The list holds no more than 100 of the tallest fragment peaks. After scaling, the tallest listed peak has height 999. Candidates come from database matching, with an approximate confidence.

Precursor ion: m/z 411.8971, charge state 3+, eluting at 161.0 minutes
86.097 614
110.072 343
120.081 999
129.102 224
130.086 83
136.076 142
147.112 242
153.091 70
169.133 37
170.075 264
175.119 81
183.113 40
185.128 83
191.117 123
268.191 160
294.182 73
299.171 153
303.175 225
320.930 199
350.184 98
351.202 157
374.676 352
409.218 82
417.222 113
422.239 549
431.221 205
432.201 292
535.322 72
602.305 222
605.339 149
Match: FFHVAPLAGFK, probability 99%
Modifications: none; Elemental formula: C63H88N14O12; Calculated monoisotopic mass: 1232.6706 Da; Precursor error: -0.9 ppm; Explained intensity: 63%; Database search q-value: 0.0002; Taxon: Pseudomonas putida; Measured neutral mass: 1232.669 Da
Ion assignments: immonium F = 120.081; immonium L/I = 86.097; y4 = 422.239; immonium H = 110.072; b3 = 432.201; y1 = 147.112; y1-18 = 129.102; b5 = 602.305; y3 = 351.202; b6^2 = 350.184; internal LA = 185.128; y1-17 = 130.086; y2 = 294.182; y5 = 535.322

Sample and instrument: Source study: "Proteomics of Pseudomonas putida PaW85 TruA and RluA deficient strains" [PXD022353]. Biological source: Pseudomonas putida KT2440. Digest: trypsin. For these measurements the instrument was LTQ Orbitrap XL.